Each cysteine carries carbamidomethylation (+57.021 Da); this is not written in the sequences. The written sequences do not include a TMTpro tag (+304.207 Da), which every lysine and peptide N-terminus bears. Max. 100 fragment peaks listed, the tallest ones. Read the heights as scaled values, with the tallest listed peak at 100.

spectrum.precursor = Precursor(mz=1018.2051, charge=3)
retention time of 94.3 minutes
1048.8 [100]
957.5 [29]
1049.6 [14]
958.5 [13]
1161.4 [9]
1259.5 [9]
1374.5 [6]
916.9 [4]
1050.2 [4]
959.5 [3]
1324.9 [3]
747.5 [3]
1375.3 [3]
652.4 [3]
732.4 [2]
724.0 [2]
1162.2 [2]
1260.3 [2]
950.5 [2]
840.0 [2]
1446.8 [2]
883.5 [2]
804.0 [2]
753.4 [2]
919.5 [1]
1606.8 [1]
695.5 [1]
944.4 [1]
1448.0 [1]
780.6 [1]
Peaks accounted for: 732.4 = y(6); 957.5 = y(8) +PQ; 724.0 = y(10) 2+ +GK; 919.5 = b(6); 747.5 = b(11) 2+; 1606.8 = b(12) +I; 1048.8 = b(14) 2+ +GK; 1161.4 = b(16) 2+ +PQ; 1259.5 = b(18) 2+ +PV; 1324.9 = b(19) 2+ +M; 1374.5 = b(20) 2+ +V; 958.5 = y(8) isotope
Peptide: EGDALELTCEAIGKPQPVMVTW, probability 90%
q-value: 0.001
Source protein: Cell adhesion molecule 1 (CADM1, Q9BY67)
Protein positions: 259-280
Termini: one end was not made by the enzyme
Stretches of unproven order: E1-E6, L7-A11, G13-K14, P15-Q16, P17-V18, T21-W22

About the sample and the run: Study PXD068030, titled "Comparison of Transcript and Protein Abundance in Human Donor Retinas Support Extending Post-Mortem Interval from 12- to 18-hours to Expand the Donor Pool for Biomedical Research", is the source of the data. Organism of origin: Homo sapiens. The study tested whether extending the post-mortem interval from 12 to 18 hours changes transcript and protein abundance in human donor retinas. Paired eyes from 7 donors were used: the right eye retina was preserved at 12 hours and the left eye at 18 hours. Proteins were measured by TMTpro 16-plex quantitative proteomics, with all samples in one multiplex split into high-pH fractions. The proteins underwent trypsin digestion. Measured on Orbitrap Eclipse (CID). Expect fragment mass errors of up to 0.5 m/z.